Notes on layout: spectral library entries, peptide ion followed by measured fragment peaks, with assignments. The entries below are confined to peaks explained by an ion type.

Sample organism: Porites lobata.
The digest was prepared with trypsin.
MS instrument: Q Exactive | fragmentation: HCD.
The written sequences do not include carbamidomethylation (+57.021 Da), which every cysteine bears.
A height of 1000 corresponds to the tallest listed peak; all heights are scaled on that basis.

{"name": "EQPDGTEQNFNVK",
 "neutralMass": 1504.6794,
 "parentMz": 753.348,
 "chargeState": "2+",
 "moz": [120.081,129.102,130.086,147.113,185.092,213.087,230.113,240.098,241.082,246.181,258.108,270.108,343.197,360.224,371.155,500.197,507.293,604.310,610.245,615.790,621.336,624.796,628.258,679.820,732.370,749.393,860.426,878.436,979.479,1018.495,1019.485,1036.506,1133.518,1151.532,1230.573,1231.561,1248.584],
 "RelativeIntensity": [25,67,84,172,76,292,33,492,188,83,297,84,25,102,52,51,69,11,27,224,95,1000,42,44,41,104,26,151,57,18,21,248,24,156,40,50,538],
 "annotation": ["Imm-F","y1-H2O","y1-NH3","y1","internal-PD-CO","internal-PD","a2","b2-H2O","b2-NH3","y2","b2","internal-PDG","y3-NH3","y3","internal-PDGT","internal-PDGTE","y4","y5-NH3","b6-H2O","y11-H2O^2","y5","y11^2","b6","y12-H2O^2","y6-NH3","y6","y7-H2O","y7","y8","y9-H2O","y9-NH3","y9","y10-H2O","y10","y11-H2O","y11-NH3","y11"]}
Conf.: 99%